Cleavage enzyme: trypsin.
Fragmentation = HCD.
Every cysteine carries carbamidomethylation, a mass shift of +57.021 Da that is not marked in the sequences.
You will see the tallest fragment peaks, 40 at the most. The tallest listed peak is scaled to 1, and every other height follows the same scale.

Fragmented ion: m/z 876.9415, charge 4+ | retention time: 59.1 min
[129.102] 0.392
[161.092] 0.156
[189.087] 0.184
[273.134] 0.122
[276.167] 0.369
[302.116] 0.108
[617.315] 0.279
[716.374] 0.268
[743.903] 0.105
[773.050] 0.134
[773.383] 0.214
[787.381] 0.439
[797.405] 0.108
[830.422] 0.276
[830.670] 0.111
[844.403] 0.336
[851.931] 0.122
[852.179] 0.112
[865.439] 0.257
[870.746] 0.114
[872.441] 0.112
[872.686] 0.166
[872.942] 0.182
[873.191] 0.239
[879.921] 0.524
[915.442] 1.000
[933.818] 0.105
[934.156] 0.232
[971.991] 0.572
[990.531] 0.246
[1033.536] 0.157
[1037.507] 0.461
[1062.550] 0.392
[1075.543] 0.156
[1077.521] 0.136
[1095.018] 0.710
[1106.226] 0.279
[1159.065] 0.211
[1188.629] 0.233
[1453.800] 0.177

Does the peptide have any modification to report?
Modifications to report: none.

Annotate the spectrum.
276.167 is y2 +TR | 865.439 is y7 | 1077.521 is y9 +PD | 617.315 is y10^2 +R | 787.381 is y13^2 +PQD | 844.403 is y14^2 +N | 879.921 is y15^2 +A | 915.442 is y16^2 +A | 971.991 is y17^2 +L | 1037.507 is y18^2 +M | 1095.018 is y19^2 +D | 1159.065 is y20^2 +K | 773.050 is y20^3 | 933.818 is y24^3 | 990.531 is y26^3 +GI | 1033.536 is y27^3 +E | 1062.550 is y28^3 +S | 1106.226 is y29^3 +M | 189.087 is b2 +TS | 1075.543 is b10 | 1188.629 is b11 +L | 716.374 is b13^2 +KD | 302.116 is b3-H2O | 773.383 is b14-NH3^2 | 161.092 is a2 | 872.441 is prec-H2O^4 | 872.686 is prec-NH3^4 | 872.942 is prec-NH3^4 M+1 | 873.191 is prec-NH3^4 M+2 | 934.156 is y24^3 M+1

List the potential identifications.
TSMSEGIKQLLKDMLAANPQDRPDAFELETR
ID confidence: firm, 99%

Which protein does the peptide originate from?
Serine/threonine-protein kinase 35 (STK35, Q8TDR2), residues 496 to 526.

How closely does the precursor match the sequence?
Since the calculated m/z is 876.9420, the error works out to -0.6 ppm.